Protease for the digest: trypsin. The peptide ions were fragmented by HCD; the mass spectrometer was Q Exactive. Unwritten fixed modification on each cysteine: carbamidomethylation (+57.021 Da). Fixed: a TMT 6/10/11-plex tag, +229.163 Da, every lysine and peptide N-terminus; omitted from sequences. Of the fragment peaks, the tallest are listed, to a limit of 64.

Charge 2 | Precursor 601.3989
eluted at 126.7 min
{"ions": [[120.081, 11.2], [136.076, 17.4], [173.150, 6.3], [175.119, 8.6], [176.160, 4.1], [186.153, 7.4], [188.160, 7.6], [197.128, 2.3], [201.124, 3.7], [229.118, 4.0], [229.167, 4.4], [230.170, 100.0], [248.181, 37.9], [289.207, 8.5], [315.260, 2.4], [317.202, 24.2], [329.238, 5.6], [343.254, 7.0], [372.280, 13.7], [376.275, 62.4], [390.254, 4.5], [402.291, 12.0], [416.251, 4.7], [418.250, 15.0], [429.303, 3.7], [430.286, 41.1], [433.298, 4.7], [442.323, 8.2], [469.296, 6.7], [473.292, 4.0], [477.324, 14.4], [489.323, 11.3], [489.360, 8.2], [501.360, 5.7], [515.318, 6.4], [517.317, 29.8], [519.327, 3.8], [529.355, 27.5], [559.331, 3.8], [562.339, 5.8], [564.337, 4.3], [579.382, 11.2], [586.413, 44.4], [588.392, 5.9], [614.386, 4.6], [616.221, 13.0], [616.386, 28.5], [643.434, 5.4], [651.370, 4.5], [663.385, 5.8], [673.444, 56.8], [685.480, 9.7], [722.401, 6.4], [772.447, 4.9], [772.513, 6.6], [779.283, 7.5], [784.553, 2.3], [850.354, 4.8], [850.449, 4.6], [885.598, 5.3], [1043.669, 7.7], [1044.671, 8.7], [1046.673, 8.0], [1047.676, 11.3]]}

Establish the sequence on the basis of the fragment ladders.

Precursor m/z = 601.3989, charge = 2+, neutral mass = 1200.783 Da.

Starting from water plus a proton (19.018), the y series reads from the C-terminus:
y1 376.275: +357.257 = K(+229.16)
y2 477.324: +101.049 = T
y4 673.444: +196.120 = a gap that fits P + V (order open)
y5 772.513: +99.069 = V
y6 885.598: +113.085 = L/I
Mass difference, last y ion to MH+: 316.19 = S with the terminal +229.16

In the b series, reading runs from the N-terminus and begins at a proton (1.007):
b1 317.202: +316.195 = S with the terminal +229.16
b2 430.286: +113.084 = L/I
b3 529.355: +99.069 = V

Together the steps give SLV{196.120}TK, with each open stretch written as its mass. Any L could be I.

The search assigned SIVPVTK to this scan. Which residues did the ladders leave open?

PV accounts for the 196.120 gap (calc. 196.121).
Whole peptide: calculated 1200.785 Da, measured 1200.783.

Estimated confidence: 95%
Peaks accounted for:
230.170,cleaved tag
376.275,y1
673.444,y4
430.286,b2
529.355,b3
317.202,b1
477.324,y2
402.291,a2
289.207,a1
772.513,y5
501.360,a3
885.598,y6